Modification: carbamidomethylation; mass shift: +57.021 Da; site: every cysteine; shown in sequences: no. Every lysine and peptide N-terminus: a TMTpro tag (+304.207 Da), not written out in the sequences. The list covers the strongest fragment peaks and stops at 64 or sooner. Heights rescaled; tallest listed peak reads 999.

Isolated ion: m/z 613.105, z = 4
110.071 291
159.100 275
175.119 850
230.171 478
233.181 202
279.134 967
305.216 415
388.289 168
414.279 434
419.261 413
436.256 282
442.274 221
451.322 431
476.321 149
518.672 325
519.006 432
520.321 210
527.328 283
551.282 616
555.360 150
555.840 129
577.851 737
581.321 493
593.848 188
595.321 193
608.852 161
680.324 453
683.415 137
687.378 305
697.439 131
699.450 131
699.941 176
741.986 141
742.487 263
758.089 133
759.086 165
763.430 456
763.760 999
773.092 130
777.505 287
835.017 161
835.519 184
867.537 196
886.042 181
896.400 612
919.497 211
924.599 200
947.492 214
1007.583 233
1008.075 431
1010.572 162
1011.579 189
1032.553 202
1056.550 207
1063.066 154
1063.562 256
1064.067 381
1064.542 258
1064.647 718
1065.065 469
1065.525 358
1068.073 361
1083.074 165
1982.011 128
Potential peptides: {"MDETDASSAVKVKR": 0.99}
Mods: only the fixed ones | Theoretical neutral mass: 2448.3828 Da | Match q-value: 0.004 | From protein: TAR DNA-binding protein 43 (TARDBP, Q13148) | Organism: Homo sapiens | Observed mass: 2448.391 Da
Annotated peaks:
110.071 291 ?
159.100 275 ?
175.119 850 y1
230.171 478 ?
233.181 202 ?
279.134 967 ?
305.216 415 intact tag
388.289 168 ?
414.279 434 ?
419.261 413 ?
436.256 282 b1
442.274 221 ?
451.322 431 ?
476.321 149 ?
518.672 325 y9+++
519.006 432 y9+++ iso1
520.321 210 ?
527.328 283 ?
551.282 616 b2
555.360 150 ?
555.840 129 ?
577.851 737 ?
581.321 493 ?
593.848 188 ?
595.321 193 ?
608.852 161 p-NH3++++
680.324 453 b3
683.415 137 ?
687.378 305 ?
697.439 131 ?
699.450 131 ?
699.941 176 ?
741.986 141 y8++
742.487 263 ?
758.089 133 ?
759.086 165 ?
763.430 456 ?
763.760 999 ?
773.092 130 ?
777.505 287 y9++
835.017 161 y10++
835.519 184 y10++ iso1
867.537 196 ?
886.042 181 ?
896.400 612 b5
919.497 211 ?
924.599 200 ?
947.492 214 ?
1007.583 233 y13++
1008.075 431 ?
1010.572 162 ?
1011.579 189 ?
1032.553 202 ?
1056.550 207 ?
1063.066 154 ?
1063.562 256 ?
1064.067 381 ?
1064.542 258 ?
1064.647 718 ?
1065.065 469 ?
1065.525 358 ?
1068.073 361 ?
1083.074 165 ?
1982.011 128 ?

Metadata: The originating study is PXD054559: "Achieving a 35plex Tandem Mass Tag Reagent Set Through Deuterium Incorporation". Species of origin: Homo sapiens. For digestion, trypsin was used. Fragmented using HCD.